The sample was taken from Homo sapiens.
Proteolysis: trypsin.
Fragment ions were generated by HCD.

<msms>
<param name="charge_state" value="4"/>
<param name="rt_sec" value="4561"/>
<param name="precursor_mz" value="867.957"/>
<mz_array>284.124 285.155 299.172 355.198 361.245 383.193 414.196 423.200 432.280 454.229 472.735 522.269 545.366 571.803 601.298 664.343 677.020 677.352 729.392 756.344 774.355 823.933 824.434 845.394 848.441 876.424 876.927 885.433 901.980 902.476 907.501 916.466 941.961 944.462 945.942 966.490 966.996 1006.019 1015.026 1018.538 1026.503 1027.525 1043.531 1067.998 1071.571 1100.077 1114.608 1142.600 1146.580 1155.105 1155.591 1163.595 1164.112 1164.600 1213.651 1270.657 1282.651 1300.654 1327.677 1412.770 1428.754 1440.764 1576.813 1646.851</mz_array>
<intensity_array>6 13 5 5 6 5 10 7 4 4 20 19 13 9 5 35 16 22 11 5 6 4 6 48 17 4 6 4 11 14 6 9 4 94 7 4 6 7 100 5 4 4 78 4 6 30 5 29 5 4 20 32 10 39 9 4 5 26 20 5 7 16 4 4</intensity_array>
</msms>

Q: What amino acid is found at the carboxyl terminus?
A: Residue: lysine (K).

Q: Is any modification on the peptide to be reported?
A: Yes, it carries carbamylation on the N-terminus.

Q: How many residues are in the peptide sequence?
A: 31 residues in total.

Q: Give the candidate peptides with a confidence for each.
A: (+43.01)-MLRDQSAVVVQGLPEGVAFKHPENYDLATLK (secure)

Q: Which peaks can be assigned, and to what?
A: 361.245 [y3], 432.280 [y4], 545.366 [y5], 1163.595 [y10], 1300.654 [y11], 1428.754 [y12], 1646.851 [y14], 823.933 [y14++], 901.980 [y16++], 966.490 [y17++], 1015.026 [y18++], 677.020 [y18+++], 1071.571 [y19++], 1100.077 [y20++], 1164.112 [y21++], 774.355 [b6], 845.394 [b7], 423.200 [b7++], 944.462 [b8], 472.735 [b8++], 1043.531 [b9], 522.269 [b9++], 1142.600 [b10], 571.803 [b10++], 1270.657 [b11], 1327.677 [b12], 664.343 [b12++], 1440.764 [b13], 1282.651 [y11-H2O], 1006.019 [y18-H2O++], 1155.105 [y21-H2O++], 1155.591 [y21-NH3++], 756.344 [b6-H2O], 414.196 [b7-H2O++], 1026.503 [b9-NH3], 916.466 [a8], 1114.608 [a10], 1412.770 [a13], 284.124 [internal PEG], 285.155 [internal VQG], 299.172 [internal QGL], 383.193 [internal PEGV], 454.229 [internal PEGVA], 601.298 [internal PEGVAF], 677.352 [y18+++ M+1], 824.434 [y14++ M+1], 902.476 [y16++ M+1], 966.996 [y17++ M+1], 1164.600 [y10 M+1]

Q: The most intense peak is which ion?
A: Peak at m/z 1015.026, assigned y18++: the last 18 residues (PEGVAFKHPENYDLATLK), charge 2+.

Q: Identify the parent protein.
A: General transcription factor II-I (GTF2I, P78347), residues 141 to 171.

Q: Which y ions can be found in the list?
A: y3, y4, y5, y10, y11, y12, y14, y16, y17, y18, y19, y20 and y21.

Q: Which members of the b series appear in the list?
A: b6, b7, b8, b9, b10, b11, b12 and b13.